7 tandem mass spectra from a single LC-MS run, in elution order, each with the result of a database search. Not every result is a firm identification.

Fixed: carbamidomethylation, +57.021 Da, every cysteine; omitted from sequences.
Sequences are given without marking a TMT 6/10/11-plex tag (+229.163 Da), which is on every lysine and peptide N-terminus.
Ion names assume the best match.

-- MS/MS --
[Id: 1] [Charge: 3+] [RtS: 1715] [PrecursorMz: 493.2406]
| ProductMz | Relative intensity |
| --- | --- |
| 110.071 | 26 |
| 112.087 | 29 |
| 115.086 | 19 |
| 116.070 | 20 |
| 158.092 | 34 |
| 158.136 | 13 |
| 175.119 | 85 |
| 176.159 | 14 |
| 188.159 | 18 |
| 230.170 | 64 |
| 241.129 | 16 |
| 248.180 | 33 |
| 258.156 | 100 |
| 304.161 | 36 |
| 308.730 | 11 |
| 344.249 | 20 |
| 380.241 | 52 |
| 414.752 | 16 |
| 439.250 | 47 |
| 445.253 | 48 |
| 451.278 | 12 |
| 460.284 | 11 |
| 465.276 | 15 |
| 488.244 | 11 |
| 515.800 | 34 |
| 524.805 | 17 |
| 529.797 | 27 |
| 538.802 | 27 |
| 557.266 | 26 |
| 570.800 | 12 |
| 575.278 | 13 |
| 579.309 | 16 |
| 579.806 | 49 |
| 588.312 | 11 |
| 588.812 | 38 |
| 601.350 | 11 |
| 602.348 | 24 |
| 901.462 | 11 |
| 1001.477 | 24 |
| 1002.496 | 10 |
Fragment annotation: [(175.119, "y1"), (380.241, "b3 2+"), (158.092, "y1-NH3"), (258.156, "y2-CH4SO"), (488.244, "y4-CH4SO"), (414.752, "b4-H3PO4 2+"), (465.276, "b5-H3PO4 2+"), (529.797, "b6-H3PO4 2+"), (112.087, "imm R-NH3"), (230.170, "tag ion")]
Best hit: GKDS[+79.9663]TEM[+15.9949]R (leaning); else GKDST[+79.9663]EM[+15.9949]R (doubtful)

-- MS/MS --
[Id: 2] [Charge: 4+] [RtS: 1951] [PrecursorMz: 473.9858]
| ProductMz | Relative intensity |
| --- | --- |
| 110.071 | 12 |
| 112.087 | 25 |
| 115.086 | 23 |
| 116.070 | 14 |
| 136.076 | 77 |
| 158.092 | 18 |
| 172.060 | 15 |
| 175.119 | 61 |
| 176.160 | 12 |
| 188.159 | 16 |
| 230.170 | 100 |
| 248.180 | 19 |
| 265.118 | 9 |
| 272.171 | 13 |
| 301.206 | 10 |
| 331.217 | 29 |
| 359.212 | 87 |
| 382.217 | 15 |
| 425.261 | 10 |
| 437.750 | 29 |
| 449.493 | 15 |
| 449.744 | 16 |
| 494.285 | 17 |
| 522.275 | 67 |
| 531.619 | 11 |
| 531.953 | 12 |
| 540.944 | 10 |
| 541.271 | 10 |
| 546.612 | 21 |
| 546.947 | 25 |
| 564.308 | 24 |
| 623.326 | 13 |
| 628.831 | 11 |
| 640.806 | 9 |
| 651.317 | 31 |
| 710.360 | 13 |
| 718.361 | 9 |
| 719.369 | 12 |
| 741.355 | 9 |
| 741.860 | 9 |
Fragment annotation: [(175.119, "y1"), (359.212, "b1"), (522.275, "b2"), (651.317, "b3"), (158.092, "y1-NH3"), (301.206, "y3-H3PO4 2+"), (437.750, "y6-H3PO4 2+"), (331.217, "a1"), (494.285, "a2"), (623.326, "a3"), (449.493, "prec-H3PO4 4+"), (112.087, "imm R-NH3"), (136.076, "imm Y"), (230.170, "tag ion"), (449.744, "prec-H3PO4 4+ isotope")]
Best hit: EYEGGRGESS[+79.9663]KR (leaning); else EYEGGRGES[+79.9663]SKR (doubtful)

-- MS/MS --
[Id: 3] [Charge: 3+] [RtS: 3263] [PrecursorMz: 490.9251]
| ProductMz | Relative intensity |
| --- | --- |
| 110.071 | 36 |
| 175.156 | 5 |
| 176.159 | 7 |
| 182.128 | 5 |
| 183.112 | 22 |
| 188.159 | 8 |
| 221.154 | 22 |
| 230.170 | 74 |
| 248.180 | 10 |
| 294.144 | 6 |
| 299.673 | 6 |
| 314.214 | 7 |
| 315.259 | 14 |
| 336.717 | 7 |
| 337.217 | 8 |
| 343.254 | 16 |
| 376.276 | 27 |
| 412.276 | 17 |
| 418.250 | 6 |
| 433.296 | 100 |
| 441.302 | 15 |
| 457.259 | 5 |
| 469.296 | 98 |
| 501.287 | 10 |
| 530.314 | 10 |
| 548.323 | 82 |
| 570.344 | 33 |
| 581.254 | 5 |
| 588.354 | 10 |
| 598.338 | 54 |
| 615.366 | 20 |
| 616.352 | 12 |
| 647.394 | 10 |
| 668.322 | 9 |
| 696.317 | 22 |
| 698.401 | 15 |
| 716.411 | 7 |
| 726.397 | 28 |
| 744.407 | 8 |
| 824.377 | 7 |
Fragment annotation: [(376.276, "y1"), (433.296, "y2"), (548.323, "y3"), (647.394, "y4"), (343.254, "b1"), (696.317, "b4"), (824.377, "b5"), (530.314, "y3-H2O"), (412.276, "b2-H3PO4"), (469.296, "b3-H3PO4"), (598.338, "b4-H3PO4"), (726.397, "b5-H3PO4"), (315.259, "a1"), (668.322, "a4"), (230.170, "tag ion")]
Best hit: LS[+79.9663]GEQVDGK (confident)
Precursor error: +0.1 ppm
Intensity explained: 66%

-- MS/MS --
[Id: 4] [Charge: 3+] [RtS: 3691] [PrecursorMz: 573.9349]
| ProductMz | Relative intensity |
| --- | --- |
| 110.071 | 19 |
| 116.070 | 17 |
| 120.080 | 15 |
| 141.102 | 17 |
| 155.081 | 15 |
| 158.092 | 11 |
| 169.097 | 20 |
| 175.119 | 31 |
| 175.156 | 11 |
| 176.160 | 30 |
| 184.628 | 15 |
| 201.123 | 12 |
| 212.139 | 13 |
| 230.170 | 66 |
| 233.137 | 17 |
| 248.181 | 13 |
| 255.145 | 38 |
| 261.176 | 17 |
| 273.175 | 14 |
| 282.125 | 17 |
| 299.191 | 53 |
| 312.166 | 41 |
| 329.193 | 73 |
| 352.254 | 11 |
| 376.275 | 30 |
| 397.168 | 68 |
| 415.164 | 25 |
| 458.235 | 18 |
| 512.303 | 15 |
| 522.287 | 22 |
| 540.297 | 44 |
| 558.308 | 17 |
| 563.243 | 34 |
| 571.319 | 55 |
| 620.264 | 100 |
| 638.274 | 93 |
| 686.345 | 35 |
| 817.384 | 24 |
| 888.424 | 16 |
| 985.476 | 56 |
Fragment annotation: [(175.119, "y1"), (329.193, "y3"), (458.235, "y4"), (571.319, "y5"), (686.345, "y6"), (817.384, "y7"), (888.424, "y8"), (985.476, "y9"), (397.168, "b1"), (638.274, "b4"), (158.092, "y1-NH3"), (255.145, "y2-NH3"), (312.166, "y3-NH3"), (563.243, "b3-H2O"), (540.297, "b4-H3PO4"), (620.264, "b4-H2O"), (141.102, "internal PA-CO"), (155.081, "internal GP"), (169.097, "internal PA"), (415.164, "internal PAMD"), (230.170, "tag ion")]
Best hit: S[+79.9663]PSGPPAMDLEGPR (confident)
Precursor error: -4.2 ppm
Intensity explained: 71%

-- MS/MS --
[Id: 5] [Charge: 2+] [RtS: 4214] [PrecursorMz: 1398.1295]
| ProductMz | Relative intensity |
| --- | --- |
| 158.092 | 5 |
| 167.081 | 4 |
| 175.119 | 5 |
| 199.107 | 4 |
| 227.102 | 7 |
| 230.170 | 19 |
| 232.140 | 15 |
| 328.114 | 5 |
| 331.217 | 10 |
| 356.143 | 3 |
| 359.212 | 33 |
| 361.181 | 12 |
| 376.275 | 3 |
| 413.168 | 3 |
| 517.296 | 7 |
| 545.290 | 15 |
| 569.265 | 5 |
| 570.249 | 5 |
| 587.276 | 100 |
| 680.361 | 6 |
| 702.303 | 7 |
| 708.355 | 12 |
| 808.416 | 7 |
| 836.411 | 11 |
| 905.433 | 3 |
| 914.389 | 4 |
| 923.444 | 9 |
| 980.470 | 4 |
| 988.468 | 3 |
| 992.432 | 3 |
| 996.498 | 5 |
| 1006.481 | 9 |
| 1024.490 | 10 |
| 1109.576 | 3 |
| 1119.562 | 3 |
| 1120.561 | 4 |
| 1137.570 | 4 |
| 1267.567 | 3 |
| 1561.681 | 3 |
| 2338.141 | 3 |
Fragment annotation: [(175.119, "y1"), (232.140, "y2"), (361.181, "y3"), (587.276, "y5"), (702.303, "y6"), (914.389, "y8"), (359.212, "b1"), (545.290, "b2"), (708.355, "b3"), (836.411, "b4"), (923.444, "b5"), (1024.490, "b6"), (1137.570, "b7"), (158.092, "y1-NH3"), (569.265, "y5-H2O"), (570.249, "y5-NH3"), (905.433, "b5-H2O"), (1006.481, "b6-H2O"), (1119.562, "b7-H2O"), (331.217, "a1"), (517.296, "a2"), (680.361, "a3"), (808.416, "a4"), (996.498, "a6"), (1109.576, "a7"), (199.107, "internal PE-CO"), (227.102, "internal PE"), (328.114, "internal PDD"), (356.143, "internal PEE"), (413.168, "internal PEEG"), (230.170, "tag ion"), (1120.561, "b7-H2O isotope")]
Best hit: EWYQSTIPQS[+79.9663]PSPAPDDPEEGR (tentative); else EWYQSTIPQSPS[+79.9663]PAPDDPEEGR (tentative)

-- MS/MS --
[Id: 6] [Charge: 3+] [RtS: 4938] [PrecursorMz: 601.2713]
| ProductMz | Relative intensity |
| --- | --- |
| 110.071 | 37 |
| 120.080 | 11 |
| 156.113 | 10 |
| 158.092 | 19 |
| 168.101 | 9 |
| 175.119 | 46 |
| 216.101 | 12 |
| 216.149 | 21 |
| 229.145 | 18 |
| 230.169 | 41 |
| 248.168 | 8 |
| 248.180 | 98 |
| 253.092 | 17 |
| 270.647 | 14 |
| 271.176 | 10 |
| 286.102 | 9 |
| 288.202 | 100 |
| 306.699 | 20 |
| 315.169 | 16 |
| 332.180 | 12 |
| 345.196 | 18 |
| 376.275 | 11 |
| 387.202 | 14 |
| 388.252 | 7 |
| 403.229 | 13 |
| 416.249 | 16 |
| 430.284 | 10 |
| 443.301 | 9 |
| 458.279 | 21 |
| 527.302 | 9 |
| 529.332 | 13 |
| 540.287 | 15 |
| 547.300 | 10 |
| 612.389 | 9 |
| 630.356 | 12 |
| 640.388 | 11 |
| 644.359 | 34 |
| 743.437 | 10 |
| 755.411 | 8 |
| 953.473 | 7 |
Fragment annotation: [(175.119, "y1"), (288.202, "y2"), (403.229, "y3"), (540.287, "y4"), (270.647, "y4 2+"), (345.196, "b1"), (458.279, "b2"), (158.092, "y1-NH3"), (271.176, "y2-NH3"), (527.302, "b3-H3PO4"), (640.388, "b4-H3PO4"), (755.411, "b5-H3PO4"), (430.284, "a2"), (253.092, "internal HD"), (110.071, "imm H"), (230.169, "tag ion")]
Best hit: DIS[+79.9663]LDS[+79.9663]ELHDLR (confident)
Precursor error: +1.2 ppm
Intensity explained: 50%

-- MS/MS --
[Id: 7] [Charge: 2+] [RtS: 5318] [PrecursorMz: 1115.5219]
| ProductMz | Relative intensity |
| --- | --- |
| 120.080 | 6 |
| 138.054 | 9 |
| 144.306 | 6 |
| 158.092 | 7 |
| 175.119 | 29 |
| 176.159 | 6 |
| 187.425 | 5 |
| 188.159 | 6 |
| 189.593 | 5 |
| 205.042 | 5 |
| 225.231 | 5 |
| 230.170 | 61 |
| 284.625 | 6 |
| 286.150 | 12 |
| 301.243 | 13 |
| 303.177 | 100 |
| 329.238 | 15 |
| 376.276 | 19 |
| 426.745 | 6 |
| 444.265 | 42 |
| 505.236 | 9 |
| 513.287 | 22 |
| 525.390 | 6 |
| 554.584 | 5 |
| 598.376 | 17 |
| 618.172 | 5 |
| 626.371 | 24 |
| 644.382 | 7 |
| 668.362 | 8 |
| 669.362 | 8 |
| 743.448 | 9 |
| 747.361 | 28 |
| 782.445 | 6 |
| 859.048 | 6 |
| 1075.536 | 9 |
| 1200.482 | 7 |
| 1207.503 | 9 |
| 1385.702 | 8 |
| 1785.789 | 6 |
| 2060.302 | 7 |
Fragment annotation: [(175.119, "y1"), (303.177, "y2"), (505.236, "y4"), (747.361, "y6"), (1207.503, "y10"), (329.238, "b1"), (444.265, "b2"), (644.382, "b4"), (743.448, "b5"), (158.092, "y1-NH3"), (286.150, "y2-NH3"), (513.287, "b3-H2O"), (626.371, "b4-H2O"), (1385.702, "b11-H3PO4"), (301.243, "a1"), (230.170, "tag ion")]
Best hit: VDSLVS[+79.9663]LSEEDLESDQR (fairly confident)
Precursor error: +1.8 ppm
Intensity explained: 69%

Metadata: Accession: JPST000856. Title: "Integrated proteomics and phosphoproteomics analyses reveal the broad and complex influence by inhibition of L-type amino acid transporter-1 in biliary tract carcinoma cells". The sample material stems from Homo sapiens. Four biliary tract cancer cell lines were treated with the LAT1-specific inhibitor JPH203 to examine changes in protein expression and phosphorylation signalling. Treated and control samples of each cell line were labelled with tandem mass tags and analysed as whole proteome and as IMAC-enriched phosphoproteome, each labelled set split into several fractions. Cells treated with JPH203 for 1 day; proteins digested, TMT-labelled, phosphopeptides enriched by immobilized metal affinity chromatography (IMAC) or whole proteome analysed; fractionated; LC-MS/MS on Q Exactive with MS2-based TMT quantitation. Conditions of this sample: strain: KKU-100; material: biliary tract cancer cells; extract: IMAC phosphopeptide enrichment. Cleavage enzyme: trypsin. Acquisition was done on Q Exactive.